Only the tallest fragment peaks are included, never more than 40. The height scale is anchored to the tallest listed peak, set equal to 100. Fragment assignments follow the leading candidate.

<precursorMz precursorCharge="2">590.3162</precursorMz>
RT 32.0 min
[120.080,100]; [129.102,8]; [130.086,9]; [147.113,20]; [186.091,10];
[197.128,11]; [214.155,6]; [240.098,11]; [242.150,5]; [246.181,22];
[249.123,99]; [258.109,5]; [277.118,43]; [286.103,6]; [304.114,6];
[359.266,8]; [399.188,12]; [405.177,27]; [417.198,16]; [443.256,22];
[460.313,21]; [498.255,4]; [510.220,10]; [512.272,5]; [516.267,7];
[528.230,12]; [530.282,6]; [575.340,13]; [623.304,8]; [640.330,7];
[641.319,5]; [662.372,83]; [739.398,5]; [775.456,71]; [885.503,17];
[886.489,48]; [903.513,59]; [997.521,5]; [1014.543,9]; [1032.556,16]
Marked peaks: [(120.080, "imm. F"), (129.102, "y1-H2O"), (130.086, "y1-NH3"), (147.113, "y1"), (214.155, "QL-CO internal"), (240.098, "EQ-H2O internal"), (242.150, "QL internal"), (246.181, "y2"), (249.123, "a2"), (258.109, "EQ internal"), (277.118, "b2"), (286.103, "SDT-H2O internal"), (304.114, "SDT internal"), (359.266, "y3"), (405.177, "b3"), (417.198, "LSDT internal"), (443.256, "y8-H2O²⁺"), (460.313, "y4"), (575.340, "y5"), (662.372, "y6"), (775.456, "y7"), (885.503, "y8-H2O"), (886.489, "y8-NH3"), (903.513, "y8"), (1014.543, "y9-H2O"), (1032.556, "y9")]
Likeliest peptide: FEQLSDTLVK
P(correct): 99%
Mods: none; Elemental formula: C53H86N12O18; Precursor mass error: -0.4 ppm; Explained intensity: 87%; Protein match: Chaperone protein DnaK (dnaK, A5FGL1); Residues: 299-308; Species: Flavobacterium johnsoniae

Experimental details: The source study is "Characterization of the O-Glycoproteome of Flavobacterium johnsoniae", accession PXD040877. The sample originates from Flavobacterium johnsoniae UW101. The sample: strain: UW101; extract: SDS-PAGE gel bands, trypsin digest. The digesting enzyme was trypsin. Instrument of acquisition: Orbitrap Fusion Lumos.